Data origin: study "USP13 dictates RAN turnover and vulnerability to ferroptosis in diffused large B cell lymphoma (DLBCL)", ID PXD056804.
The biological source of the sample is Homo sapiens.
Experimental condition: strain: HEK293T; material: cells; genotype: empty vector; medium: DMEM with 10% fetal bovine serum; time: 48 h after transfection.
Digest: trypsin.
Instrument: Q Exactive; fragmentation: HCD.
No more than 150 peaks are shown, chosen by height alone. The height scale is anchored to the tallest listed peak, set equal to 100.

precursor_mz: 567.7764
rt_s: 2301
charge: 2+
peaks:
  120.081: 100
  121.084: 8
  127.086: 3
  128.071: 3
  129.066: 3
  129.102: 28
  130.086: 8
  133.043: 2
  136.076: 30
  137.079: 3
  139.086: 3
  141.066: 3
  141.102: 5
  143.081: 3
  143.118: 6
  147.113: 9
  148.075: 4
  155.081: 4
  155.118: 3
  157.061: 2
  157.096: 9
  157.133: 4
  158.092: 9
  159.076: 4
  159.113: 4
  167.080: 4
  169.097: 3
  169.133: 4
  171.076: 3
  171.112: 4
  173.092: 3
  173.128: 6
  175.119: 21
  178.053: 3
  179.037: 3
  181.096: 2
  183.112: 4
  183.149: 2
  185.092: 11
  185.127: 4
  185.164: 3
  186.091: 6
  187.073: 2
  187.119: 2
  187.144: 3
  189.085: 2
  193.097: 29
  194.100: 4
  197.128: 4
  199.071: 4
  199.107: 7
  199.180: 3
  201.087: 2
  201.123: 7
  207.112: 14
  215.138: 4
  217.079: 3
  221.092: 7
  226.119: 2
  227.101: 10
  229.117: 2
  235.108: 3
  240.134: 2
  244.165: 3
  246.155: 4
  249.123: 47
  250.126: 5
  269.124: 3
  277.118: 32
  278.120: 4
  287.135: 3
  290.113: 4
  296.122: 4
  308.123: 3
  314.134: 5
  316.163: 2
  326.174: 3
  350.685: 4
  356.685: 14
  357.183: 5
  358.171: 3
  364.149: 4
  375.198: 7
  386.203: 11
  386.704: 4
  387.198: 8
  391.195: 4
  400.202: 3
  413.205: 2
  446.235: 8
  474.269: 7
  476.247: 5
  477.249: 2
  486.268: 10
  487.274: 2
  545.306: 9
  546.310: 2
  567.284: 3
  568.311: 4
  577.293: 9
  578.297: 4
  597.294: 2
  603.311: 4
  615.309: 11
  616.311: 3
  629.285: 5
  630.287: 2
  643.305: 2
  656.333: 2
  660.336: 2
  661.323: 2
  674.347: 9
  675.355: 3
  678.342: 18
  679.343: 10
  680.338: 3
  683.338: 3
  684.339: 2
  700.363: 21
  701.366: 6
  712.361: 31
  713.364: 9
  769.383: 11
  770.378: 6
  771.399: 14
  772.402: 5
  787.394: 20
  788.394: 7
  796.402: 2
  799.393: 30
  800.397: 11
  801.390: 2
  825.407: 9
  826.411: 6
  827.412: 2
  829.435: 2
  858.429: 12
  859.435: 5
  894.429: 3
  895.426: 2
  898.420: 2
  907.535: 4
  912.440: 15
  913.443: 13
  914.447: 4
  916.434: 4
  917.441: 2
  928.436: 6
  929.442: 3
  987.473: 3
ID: FESPEVAERA (99%)
Explained intensity: 30% | From protein: Heterogeneous nuclear ribonucleoprotein M (HNRNPM, P52272) | Protein positions: 699-708 | Taxon: Homo sapiens | Precursor neutral mass: 1133.538 Da | Cleavage: one end was not made by the enzyme | Order not fixed by the main ion series: R9-A10
Matched peaks:
246.155: y2
375.198: y3
446.235: y4
545.306: y5
674.347: y6
771.399: y7
386.203: y7^2+
858.429: y8
987.473: y9
277.118: b2
364.149: b3
357.183: y3-H2O
358.171: y3-NH3
656.333: y6-H2O
249.123: a2
296.122: ESP-H2O internal
314.134: ESP internal
326.174: PEV internal
413.205: SPEV internal
120.081: immonium F
121.084: immonium F isotope
250.126: a2 isotope
278.120: b2 isotope
386.704: y7^2+ isotope
546.310: y5 isotope
675.355: y6 isotope
772.402: y7 isotope
859.435: y8 isotope